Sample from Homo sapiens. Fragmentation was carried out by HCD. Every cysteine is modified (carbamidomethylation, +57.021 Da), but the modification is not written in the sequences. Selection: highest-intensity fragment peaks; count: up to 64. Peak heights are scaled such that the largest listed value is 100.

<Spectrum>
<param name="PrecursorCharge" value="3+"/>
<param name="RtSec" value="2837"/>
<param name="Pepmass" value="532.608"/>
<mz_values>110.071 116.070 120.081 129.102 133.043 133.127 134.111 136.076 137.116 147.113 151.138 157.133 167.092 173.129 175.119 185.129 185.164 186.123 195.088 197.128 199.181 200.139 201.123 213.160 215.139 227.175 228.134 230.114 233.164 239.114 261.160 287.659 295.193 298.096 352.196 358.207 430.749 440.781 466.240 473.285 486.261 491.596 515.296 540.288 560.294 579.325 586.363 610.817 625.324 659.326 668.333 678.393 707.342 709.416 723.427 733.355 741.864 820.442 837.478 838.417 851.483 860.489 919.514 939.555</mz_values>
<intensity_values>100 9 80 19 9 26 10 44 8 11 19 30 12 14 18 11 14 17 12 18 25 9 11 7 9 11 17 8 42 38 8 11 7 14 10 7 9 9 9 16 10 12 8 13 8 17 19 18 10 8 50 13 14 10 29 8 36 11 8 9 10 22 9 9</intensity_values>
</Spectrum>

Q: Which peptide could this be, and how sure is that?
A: LFDTMQHHLALNR - 99%

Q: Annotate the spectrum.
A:
- imm(H), 110.071
- imm(F), 120.081
- internal LA-CO, 157.133
- y1, 175.119
- internal LA, 185.129
- internal LN-CO, 200.139
- internal LN, 228.134
- a2, 233.164
- b2, 261.160
- y7^2+, 430.749
- y4, 473.285
- y8-NH3^2+, 486.261
- y9^2+, 560.294
- y5, 586.363
- y10^2+, 610.817
- y11-H2O^2+, 659.326
- y11^2+, 668.333
- y6, 723.427
- y12-NH3^2+, 733.355
- y12^2+, 741.864
- y7, 860.489

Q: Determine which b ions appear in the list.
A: b2.